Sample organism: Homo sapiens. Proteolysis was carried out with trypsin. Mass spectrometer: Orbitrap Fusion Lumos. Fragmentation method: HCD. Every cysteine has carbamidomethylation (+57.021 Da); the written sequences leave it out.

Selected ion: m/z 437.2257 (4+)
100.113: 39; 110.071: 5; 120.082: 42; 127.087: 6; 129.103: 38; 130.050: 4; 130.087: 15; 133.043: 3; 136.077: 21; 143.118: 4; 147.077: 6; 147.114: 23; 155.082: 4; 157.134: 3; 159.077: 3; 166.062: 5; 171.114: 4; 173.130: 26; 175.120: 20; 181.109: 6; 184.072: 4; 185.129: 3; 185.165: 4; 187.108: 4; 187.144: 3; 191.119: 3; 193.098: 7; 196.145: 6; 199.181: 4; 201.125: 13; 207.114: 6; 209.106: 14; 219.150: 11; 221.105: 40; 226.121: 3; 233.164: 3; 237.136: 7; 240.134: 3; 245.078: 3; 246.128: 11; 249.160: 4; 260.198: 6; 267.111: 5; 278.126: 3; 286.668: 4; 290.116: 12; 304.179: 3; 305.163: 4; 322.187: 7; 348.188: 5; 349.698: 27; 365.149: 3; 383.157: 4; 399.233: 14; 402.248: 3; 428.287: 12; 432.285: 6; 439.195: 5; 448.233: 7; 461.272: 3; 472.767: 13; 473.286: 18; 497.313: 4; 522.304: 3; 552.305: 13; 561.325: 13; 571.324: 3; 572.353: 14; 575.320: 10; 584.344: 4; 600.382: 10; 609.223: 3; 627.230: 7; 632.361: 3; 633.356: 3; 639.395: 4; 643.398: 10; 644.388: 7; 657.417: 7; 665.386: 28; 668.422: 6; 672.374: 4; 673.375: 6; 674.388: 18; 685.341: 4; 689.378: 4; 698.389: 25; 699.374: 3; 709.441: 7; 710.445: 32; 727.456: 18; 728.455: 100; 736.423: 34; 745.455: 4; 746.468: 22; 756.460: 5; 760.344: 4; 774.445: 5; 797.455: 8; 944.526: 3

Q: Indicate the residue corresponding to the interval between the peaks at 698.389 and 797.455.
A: The step is 99.066; valine (V) has residue mass 99.068 and matches it.

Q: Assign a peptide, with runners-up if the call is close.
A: NDTKEDVFVHQ(+0.98)TAIK
Confidence in the match: 0.99
Also possible: nothing close

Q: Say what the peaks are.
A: imm. H = 110.071, imm. F = 120.082, y1-H2O = 129.103, y1-NH3 = 130.087, y1 = 147.114, y2 = 260.198, y6(2+) = 349.698, y7(2+) = 399.233, y4 = 432.285, int. HQ(+0.98)TA = 439.195, y8(2+) = 472.767, y9(2+) = 522.304, y5 = 561.325, y6 = 698.389, y12-H2O(2+) = 699.374, y7 = 797.455, y8 = 944.526